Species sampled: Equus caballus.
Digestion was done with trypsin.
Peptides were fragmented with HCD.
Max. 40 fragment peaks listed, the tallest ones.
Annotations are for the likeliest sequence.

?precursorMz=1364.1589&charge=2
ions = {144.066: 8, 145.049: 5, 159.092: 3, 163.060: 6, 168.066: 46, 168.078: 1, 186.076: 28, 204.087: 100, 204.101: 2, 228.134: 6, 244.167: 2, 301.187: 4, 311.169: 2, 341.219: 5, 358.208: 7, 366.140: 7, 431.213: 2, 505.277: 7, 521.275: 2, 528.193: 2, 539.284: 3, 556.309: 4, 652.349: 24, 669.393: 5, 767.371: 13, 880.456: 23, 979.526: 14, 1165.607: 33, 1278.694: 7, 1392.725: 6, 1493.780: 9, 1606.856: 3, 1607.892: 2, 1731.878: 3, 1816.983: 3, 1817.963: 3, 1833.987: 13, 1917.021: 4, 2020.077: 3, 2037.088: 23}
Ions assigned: none made
Proposed sequence: unassigned
Precursor neutral mass: 2726.303 Da